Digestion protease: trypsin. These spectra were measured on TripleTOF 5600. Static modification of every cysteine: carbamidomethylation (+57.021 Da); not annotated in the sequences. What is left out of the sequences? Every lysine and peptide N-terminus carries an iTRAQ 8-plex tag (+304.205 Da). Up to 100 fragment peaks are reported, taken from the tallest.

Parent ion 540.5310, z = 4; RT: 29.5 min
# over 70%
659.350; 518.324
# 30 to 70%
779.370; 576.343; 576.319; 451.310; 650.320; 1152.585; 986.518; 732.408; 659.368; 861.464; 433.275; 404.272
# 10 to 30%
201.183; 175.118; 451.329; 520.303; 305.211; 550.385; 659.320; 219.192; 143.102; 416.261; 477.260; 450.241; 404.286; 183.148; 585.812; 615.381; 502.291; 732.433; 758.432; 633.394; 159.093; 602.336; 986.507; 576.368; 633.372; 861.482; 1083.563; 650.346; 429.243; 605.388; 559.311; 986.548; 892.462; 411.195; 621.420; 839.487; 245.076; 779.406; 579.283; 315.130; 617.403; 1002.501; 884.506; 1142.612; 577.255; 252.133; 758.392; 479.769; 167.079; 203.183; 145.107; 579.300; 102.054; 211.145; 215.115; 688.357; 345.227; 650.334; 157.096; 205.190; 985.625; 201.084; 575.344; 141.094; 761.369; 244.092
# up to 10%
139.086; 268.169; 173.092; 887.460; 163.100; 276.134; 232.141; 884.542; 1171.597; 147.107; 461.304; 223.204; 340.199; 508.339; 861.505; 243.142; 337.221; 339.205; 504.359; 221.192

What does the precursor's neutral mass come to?
A neutral mass of 2158.095 Da follows from (m/z − 1.00728) × 4.

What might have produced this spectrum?
RDPPSEPSPLEAEFQR
Assignment confidence: almost certain

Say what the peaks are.
175.118 is y(1) | 450.241 is y(3) | 579.283 is y(4) | 650.320 is y(5) | 779.370 is y(6) | 892.462 is y(7) | 576.343 is b(2) | 429.243 is b(5)²⁺ | 986.518 is b(6) | 1083.563 is b(7) | 585.812 is b(8)²⁺ | 761.369 is y(6)-H2O | 559.311 is b(2)-NH3 | 1152.585 is b(8)-H2O | 102.054 is imm. E | 305.211 is cleaved tag

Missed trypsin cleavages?
1 skipped, after R1.

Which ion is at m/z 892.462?
The annotation at m/z 892.462 is y(7), which stands for the last 7 residues (LEAEFQR), charge 1+.

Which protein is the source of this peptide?
protein-tyrosine-phosphatase (PTPRC, A0ABI7W5B3), residues 928 to 943.